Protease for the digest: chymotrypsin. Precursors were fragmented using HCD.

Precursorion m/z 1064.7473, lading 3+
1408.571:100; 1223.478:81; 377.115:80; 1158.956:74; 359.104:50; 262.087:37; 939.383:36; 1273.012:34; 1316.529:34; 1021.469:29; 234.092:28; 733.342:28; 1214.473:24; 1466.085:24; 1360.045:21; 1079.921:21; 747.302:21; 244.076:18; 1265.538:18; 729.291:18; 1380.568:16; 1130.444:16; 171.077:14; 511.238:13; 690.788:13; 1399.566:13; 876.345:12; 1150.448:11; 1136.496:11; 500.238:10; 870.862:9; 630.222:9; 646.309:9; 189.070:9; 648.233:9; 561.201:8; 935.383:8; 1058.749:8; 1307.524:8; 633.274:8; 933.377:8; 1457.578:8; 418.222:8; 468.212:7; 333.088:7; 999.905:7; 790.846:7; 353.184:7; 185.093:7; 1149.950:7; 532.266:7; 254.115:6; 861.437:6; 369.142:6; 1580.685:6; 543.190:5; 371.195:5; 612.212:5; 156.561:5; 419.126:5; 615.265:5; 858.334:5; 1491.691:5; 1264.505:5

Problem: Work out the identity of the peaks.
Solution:
418.22,y3 +GRW
532.27,y4 +N
646.31,y5 +N
733.34,y6 +S
861.44,y7 +K
1021.47,y8 +C(cam)
511.24,y8^2
1136.50,y9 +D
1265.54,y10 +E
633.27,y10^2
1380.57,y11 +D
690.79,y11^2
1580.69,y13 +SI
790.85,y13^2
870.86,y14^2 +C(cam)
935.38,y15^2 +E
999.91,y16^2 +E
1079.92,y17^2 +C(cam)
1130.44,y18^2 +T
1158.96,y19^2 +G
1223.48,y20^2 +E
1273.01,y21^2 +V
1316.53,y22^2 +S
1360.05,y23^2 +S
1408.57,y24^2 +P
939.38,y24^3
1466.09,y25^2 +D
262.09,b2 +C(cam)T
377.12,b3 +D
561.20,b5 +PS
648.23,b6 +S
747.30,b7 +V
876.35,b8 +E
1149.95,y19-H2O^2
1150.45,y19-NH3^2
1214.47,y20-H2O^2
1264.51,y21-NH3^2
1307.52,y22-H2O^2
1399.57,y24-H2O^2
1457.58,y25-NH3^2
244.08,b2-H2O
359.10,b3-H2O
543.19,b5-H2O
630.22,b6-H2O
729.29,b7-H2O
858.33,b8-H2O
234.09,a2
1058.75,prec-H2O^3
185.09,internal PS
371.20,internal PSSV
419.13,internal C(cam)EE
500.24,internal PSSVE

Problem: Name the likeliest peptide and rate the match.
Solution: {"C(cam)TDPSSVEGTC(cam)EEC(cam)SIDEDC(cam)KSNNGRW": "99%"}